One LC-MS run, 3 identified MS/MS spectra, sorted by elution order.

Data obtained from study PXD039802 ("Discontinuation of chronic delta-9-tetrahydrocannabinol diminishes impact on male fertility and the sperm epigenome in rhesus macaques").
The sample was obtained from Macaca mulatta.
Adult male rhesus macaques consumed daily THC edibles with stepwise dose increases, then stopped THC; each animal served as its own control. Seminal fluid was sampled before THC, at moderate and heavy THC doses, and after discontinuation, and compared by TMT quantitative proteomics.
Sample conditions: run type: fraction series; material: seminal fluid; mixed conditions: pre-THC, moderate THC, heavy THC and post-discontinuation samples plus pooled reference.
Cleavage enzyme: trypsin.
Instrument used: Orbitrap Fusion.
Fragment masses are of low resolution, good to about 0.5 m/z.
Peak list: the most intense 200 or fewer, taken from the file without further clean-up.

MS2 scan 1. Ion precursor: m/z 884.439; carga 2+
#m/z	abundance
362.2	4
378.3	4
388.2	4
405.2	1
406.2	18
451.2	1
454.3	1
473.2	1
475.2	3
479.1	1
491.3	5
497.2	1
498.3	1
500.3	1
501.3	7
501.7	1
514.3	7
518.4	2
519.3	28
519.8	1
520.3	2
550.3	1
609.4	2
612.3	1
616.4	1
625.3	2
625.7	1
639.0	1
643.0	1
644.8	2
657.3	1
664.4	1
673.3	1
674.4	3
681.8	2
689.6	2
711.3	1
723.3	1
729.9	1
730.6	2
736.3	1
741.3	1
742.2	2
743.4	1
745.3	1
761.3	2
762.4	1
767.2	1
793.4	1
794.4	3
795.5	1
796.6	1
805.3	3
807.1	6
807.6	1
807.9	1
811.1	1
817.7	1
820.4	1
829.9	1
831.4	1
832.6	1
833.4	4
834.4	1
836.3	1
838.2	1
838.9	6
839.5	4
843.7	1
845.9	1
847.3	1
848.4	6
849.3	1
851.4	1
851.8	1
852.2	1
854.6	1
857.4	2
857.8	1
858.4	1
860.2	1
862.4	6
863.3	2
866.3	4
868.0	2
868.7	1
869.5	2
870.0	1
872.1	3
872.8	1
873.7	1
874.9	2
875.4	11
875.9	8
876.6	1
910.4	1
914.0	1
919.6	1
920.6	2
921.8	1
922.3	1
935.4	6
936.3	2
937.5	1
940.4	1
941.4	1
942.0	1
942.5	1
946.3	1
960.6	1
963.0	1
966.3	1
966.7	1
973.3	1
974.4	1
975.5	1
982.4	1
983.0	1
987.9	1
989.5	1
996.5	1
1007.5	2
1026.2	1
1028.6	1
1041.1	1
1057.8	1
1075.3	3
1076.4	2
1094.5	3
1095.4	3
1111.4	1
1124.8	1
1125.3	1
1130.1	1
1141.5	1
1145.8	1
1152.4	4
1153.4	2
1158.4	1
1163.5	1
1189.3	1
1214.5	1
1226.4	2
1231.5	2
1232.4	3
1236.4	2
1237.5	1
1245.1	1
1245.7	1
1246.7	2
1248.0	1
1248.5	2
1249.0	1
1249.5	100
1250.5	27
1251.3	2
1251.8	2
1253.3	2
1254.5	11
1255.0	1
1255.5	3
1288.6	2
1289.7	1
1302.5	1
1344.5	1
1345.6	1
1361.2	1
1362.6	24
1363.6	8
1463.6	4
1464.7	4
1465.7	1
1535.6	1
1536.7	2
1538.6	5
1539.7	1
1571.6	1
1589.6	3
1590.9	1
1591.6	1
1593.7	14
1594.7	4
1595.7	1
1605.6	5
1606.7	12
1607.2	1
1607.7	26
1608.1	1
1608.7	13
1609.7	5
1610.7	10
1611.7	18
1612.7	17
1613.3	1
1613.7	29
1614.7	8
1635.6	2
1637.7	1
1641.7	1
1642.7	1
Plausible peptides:
- (+304.21)-TLPGC(+57.02)SSSC(+57.02)PLER: high, 99%
Mods: a TMTpro tag on the N-terminus, carbamidomethylation on C5 and carbamidomethylation on C9 | Measured neutral mass: 1766.863 Da
Fragment ions:
- 514.3: y(4)
- 674.4: y(5)
- 761.3: y(6)
- 848.4: y(7)
- 935.4: y(8)
- 1152.4: y(10)
- 1249.5: y(11)
- 1362.6: y(12)
- 681.8: y(12)++
- 406.2: b(1)
- 519.3: b(2)
- 833.4: b(5)
- 920.6: b(6)
- 1007.5: b(7)
- 1094.5: b(8)
- 1254.5: b(9)
- 1464.7: b(11)
- 1593.7: b(12)
- 1231.5: y(11)-H2O
- 1232.4: y(11)-NH3
- 501.3: b(2)-H2O
- 378.3: a(1)
- 491.3: a(2)
- 805.3: a(5)
- 875.4: p-H2O++
- 762.4: y(6) isotope
- 834.4: b(5) isotope
- 849.3: y(7) isotope
- 921.8: b(6) isotope
- 936.3: y(8) isotope
- 1153.4: y(10) isotope
- 1250.5: y(11) isotope
- 1363.6: y(12) isotope
- 1465.7: b(11) isotope
- 1594.7: b(12) isotope

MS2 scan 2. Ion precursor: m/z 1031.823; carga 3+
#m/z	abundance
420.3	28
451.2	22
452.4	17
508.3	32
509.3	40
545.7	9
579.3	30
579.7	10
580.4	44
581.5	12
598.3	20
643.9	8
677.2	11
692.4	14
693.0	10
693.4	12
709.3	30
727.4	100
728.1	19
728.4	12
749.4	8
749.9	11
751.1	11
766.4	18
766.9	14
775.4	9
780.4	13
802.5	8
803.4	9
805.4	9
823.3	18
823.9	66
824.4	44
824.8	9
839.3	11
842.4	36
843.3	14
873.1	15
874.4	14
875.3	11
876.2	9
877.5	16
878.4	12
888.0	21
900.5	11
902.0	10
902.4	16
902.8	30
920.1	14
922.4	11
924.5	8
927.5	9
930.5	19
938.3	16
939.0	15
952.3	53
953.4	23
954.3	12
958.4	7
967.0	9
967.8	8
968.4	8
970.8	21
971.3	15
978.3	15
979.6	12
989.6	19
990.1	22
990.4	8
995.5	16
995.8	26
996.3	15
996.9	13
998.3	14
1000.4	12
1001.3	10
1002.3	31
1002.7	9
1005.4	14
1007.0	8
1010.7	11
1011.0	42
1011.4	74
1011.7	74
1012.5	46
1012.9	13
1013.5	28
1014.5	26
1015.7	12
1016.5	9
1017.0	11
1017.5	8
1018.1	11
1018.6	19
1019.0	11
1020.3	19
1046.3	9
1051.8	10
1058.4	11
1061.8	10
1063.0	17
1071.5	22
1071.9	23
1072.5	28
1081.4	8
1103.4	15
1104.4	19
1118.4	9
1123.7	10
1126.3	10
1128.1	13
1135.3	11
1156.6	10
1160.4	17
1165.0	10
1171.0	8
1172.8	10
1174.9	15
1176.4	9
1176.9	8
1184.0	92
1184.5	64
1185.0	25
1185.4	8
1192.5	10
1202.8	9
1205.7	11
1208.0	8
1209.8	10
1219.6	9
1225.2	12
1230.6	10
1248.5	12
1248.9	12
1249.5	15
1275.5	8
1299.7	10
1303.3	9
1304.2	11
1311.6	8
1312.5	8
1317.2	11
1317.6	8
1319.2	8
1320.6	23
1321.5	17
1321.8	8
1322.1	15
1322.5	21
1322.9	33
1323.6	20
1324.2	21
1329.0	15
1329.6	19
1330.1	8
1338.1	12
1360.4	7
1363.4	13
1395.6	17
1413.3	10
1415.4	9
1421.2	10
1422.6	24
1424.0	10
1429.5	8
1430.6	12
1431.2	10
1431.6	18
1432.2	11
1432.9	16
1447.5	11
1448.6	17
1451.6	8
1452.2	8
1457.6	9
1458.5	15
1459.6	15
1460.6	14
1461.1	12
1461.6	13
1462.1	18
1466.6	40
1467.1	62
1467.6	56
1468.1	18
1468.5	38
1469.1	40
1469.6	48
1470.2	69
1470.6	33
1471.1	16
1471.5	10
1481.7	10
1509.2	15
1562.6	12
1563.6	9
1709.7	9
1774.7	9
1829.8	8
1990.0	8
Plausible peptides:
- (+304.21)-DQEC(+57.02)DK(+304.21)FNQC(+57.02)GTC(+57.02)N(+0.98)EFK(+304.21): high, 99%
Mods: a TMTpro tag on the N-terminus, carbamidomethylation on C4, a TMTpro tag on K6, carbamidomethylation on C10, carbamidomethylation on C13, deamidation on N14 and a TMTpro tag on K17 | Measured neutral mass: 3092.447 Da
Fragment ions:
- 451.2: y(1)
- 598.3: y(2)
- 727.4: y(3)
- 842.4: y(4)
- 1002.3: y(5)
- 1103.4: y(6)
- 1160.4: y(7)
- 1320.6: y(8)
- 1448.6: y(9)
- 1562.6: y(10)
- 1709.7: y(11)
- 1071.5: y(12)++
- 420.3: b(1)
- 677.2: b(3)
- 952.3: b(5)
- 693.0: b(6)++
- 823.9: b(8)++
- 1184.0: b(14)++
- 1248.5: b(15)++
- 1322.1: b(16)++
- 580.4: y(2)-H2O
- 958.4: b(10)-H2O++
- 581.5: y(2)-H2O isotope
- 843.3: y(4) isotope
- 953.4: b(5) isotope
- 1321.5: y(8) isotope
- 1563.6: y(10) isotope

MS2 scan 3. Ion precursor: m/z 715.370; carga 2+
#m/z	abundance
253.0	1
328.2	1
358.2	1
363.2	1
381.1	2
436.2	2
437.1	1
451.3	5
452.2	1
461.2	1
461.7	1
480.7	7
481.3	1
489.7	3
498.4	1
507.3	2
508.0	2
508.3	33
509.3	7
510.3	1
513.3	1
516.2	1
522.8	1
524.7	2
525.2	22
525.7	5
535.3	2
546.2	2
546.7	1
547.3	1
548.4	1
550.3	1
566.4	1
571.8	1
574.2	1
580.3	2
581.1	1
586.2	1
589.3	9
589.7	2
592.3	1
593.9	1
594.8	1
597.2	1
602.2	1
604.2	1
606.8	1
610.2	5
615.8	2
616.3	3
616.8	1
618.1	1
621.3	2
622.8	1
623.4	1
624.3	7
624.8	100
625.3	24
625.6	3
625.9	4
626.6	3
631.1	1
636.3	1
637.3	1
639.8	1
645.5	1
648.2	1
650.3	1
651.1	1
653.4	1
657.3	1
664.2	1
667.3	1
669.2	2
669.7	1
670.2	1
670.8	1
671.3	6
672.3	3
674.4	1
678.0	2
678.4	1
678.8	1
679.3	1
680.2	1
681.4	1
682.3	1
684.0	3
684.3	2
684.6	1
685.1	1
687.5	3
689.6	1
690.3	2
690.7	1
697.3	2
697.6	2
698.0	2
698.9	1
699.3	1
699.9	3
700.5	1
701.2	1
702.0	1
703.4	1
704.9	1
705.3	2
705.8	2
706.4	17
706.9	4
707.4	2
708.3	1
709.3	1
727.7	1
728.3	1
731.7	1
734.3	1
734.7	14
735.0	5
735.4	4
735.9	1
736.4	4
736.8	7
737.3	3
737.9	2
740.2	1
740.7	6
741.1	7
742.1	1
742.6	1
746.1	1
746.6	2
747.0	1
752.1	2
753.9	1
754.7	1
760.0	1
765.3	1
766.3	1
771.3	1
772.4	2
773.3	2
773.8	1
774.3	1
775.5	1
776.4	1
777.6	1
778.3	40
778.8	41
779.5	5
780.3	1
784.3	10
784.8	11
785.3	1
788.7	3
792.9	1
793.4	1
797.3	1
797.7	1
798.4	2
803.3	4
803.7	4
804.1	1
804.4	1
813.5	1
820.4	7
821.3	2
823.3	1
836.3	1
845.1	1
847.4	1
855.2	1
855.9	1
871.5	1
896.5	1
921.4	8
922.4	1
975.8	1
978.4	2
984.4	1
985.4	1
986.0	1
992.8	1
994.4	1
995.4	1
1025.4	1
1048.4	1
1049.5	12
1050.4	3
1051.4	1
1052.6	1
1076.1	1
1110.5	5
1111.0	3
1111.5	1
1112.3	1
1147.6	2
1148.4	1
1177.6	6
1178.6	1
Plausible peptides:
- (+304.21)-MVGDLTGAQAY: fairly high, 90%
Mods: a TMTpro tag on the N-terminus | Measured neutral mass: 1428.725 Da
Fragment ions:
- 610.2: y(6)
- 535.3: b(2)
- 921.4: b(6)
- 1049.5: b(8)
- 1177.6: b(9)
- 507.3: a(2)
- 706.4: p-H2O++
- 922.4: b(6) isotope
- 1050.4: b(8) isotope
- 1178.6: b(9) isotope